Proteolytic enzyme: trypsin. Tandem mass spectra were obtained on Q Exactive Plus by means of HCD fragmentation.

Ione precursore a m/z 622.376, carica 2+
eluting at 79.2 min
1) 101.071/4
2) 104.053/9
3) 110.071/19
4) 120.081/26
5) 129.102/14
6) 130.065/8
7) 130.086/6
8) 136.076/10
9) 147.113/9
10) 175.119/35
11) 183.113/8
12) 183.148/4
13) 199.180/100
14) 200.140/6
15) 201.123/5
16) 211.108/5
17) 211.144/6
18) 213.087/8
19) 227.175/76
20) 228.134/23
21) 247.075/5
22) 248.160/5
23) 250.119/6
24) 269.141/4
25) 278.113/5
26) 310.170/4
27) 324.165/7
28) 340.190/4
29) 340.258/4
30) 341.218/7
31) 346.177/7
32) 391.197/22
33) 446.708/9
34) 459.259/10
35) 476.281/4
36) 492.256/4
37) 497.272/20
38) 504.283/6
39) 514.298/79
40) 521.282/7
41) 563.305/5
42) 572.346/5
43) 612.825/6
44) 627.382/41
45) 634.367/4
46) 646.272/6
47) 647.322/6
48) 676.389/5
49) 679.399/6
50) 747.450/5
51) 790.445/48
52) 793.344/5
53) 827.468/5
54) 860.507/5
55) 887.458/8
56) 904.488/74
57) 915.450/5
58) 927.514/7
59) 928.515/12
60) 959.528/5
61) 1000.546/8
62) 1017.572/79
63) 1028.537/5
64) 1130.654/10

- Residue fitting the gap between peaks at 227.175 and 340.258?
  The step is 113.083; leucine or isoleucine (L/I) has residue mass 113.084 and matches it.

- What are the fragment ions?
  y1 +R = 175.119; y4 +PLE = 514.298; y5 +L = 627.382; y6 +Y = 790.445; y7 +N = 904.488; y8 +L = 1017.572; y9 +L = 1130.654; b2 +IL = 227.175; b3 +L = 340.258; y4-NH3 = 497.272; y7-NH3 = 887.458; y8-NH3 = 1000.546; a2 = 199.180; int. LP-CO = 183.148; int. LN-CO = 200.140; int. LP = 211.144; int. LN = 228.134; int. NY-CO = 250.119; int. NY = 278.113; int. LLN = 341.218; int. LNY = 391.197; int. LLNY = 504.283; imm. Y = 136.076

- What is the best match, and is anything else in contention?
  ILLNYLPLER [0.99]

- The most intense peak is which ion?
  The peak at m/z 199.180 belongs to a2, i.e. the first 2 residues (IL), charge 1+, minus CO.